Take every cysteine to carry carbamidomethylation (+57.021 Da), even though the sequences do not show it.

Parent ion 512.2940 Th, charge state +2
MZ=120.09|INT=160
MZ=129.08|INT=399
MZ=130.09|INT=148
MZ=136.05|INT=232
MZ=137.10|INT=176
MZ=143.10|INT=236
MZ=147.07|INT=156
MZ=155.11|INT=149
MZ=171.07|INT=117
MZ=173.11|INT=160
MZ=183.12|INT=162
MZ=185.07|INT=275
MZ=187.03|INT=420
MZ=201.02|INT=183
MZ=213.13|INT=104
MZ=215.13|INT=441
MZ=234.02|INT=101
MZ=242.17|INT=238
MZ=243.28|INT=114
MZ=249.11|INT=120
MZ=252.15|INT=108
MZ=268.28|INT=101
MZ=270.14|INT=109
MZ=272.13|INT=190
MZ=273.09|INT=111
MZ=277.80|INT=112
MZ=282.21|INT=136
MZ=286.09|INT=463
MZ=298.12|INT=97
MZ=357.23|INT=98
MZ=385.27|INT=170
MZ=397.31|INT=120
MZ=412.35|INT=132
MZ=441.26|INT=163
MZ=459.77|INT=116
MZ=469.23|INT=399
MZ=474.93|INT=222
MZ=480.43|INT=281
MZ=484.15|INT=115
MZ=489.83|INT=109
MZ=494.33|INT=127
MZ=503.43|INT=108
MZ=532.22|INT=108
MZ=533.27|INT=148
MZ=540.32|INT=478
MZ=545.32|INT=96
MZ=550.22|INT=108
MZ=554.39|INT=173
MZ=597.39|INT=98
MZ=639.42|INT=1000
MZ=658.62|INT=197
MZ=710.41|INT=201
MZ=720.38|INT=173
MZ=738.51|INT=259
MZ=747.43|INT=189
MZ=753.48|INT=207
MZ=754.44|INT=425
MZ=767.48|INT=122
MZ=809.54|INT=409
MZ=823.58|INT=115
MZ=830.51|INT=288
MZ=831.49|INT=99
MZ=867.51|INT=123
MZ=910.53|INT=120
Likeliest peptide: DVAVVAGGLGR[Label:13C(6)15N(4)] 99%
Elemental formula: C37[13C]6H76N10[15N]4O14; Monoisotopic mass: 1022.5748 Da; Precursor mass error: -1.3 ppm; Matched intensity: 38%; Bond coverage: 8 of 10; Protein's organism: Homo sapiens; Precursor neutral mass: 1022.573 Da
Annotated peaks: 639.42 is y_7; 540.32 is y_6; 286.09 is b_3; 215.13 is b_2; 187.03 is a_2; 809.54 is y_9; 469.23 is y_5; 185.07 is y_1; 738.51 is y_8; 242.17 is y_2; 385.27 is b_4; 412.35 is y_4; 503.43 is precursor-H2O^2+; 357.23 is a_4

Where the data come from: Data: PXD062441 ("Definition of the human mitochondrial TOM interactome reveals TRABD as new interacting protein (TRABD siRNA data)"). Source organism: Homo sapiens. Recorded for this sample: strain: HEK293 Flp-In T-REx; material: whole cell lysate; medium: SILAC DMEM high glucose with 10% dialyzed FBS; time: 72 h after siRNA transfection; silac mix: TRABD siRNA versus non-targeting siRNA. The digest was prepared with trypsin. Which instrument and fragmentation? Orbitrap Ascend and HCD. Fragment tolerance: 0.5 m/z.